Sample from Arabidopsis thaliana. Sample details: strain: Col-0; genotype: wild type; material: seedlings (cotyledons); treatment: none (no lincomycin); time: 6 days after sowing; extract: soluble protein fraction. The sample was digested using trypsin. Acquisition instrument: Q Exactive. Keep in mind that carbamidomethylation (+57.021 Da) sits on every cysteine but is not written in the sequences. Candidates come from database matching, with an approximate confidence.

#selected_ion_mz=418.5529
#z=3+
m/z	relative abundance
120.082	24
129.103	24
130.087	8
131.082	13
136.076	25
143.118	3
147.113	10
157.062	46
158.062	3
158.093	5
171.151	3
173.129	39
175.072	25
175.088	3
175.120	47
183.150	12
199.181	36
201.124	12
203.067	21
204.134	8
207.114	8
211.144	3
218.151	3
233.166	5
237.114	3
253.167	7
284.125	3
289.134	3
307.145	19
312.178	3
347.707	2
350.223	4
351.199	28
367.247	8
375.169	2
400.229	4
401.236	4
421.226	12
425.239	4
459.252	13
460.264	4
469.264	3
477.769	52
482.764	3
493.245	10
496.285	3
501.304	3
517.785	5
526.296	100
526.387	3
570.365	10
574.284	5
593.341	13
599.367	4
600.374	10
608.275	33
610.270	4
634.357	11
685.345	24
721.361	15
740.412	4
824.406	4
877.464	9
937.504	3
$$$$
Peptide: SDPIRPEFHR
Match probability: 0.99
Close rivals: n/a
PTMs: none
Chemical formula: C55H84N18O16
Calculated monoisotopic mass: 1252.6313 Da
Error: +4.5 ppm
Share of listed intensity explained: 48%
Precursor neutral mass: 1252.637 Da
Order not fixed by the main ion series: S1-D2, P6-E7
Assigned peaks: 120.082 imm F, 158.093 y1-NH3+, 175.072 a2+, 175.120 y1+, 183.150 int. PI-CO, 203.067 b2+, 211.144 int. PI, 312.178 y2+, 351.199 y8+++, 367.247 int. PIR, 421.226 y6++, 459.252 y3+, 477.769 y7++, 517.785 y8-NH3++, 526.296 y8++, 593.341 int. PIRPE, 685.345 y5+, 740.412 int. PIRPEF, 937.504 y7-NH3+